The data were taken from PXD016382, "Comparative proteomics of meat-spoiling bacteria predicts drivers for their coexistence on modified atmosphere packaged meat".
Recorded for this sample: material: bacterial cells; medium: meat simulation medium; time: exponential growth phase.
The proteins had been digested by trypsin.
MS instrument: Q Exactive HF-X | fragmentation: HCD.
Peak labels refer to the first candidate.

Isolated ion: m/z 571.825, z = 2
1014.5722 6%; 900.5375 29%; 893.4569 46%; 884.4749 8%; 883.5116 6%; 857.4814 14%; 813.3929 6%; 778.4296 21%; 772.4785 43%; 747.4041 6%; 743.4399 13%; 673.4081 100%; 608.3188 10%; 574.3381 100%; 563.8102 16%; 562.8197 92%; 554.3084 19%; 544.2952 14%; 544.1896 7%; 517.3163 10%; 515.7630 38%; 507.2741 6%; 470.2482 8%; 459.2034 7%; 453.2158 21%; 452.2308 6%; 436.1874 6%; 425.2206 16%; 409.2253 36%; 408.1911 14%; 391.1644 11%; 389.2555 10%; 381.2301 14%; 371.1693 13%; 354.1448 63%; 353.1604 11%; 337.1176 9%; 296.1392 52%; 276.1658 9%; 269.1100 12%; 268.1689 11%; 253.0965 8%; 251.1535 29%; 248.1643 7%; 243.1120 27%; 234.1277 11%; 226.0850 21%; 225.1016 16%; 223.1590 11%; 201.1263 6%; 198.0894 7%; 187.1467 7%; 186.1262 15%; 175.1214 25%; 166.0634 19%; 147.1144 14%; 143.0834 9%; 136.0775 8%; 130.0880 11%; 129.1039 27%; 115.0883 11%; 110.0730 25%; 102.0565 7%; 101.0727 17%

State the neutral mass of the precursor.
Using (m/z − 1.00728) × 2, the mass is 1141.635 Da.

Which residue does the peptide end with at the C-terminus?
R = arginine.

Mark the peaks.
a_1 101.0727 | y_1 175.1214 | b_2-H2O 225.1016 | b_2-NH3 226.0850 | b_2 243.1120 | b_3-H2O 353.1604 | b_3-NH3 354.1448 | b_3 371.1693 | y_3 389.2555 | b_4-H2O 452.2308 | b_4-NH3 453.2158 | y_4 517.3163 | precursor-H2O^2+ 562.8197 | y_5 574.3381 | b_6-H2O 608.3188 | y_6 673.4081 | y_7 772.4785 | y_8-NH3 883.5116 | y_8 900.5375

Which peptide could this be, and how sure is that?
QNQVVGQLTR - firm, 99%

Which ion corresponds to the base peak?
m/z 574.3381 represents y_5, namely the last 5 residues (GQLTR), charge 1+.

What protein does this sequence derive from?
Chromosome partition protein Smc (smc, A0AB35FXT8, Leuconostoc gelidum), residues 922 to 931; it is shared, with other genes numbering 1.

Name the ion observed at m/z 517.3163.
You are looking at y_4 at m/z 517.3163, which corresponds to the last 4 residues (QLTR), charge 1+.

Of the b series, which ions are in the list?
b2 and b3.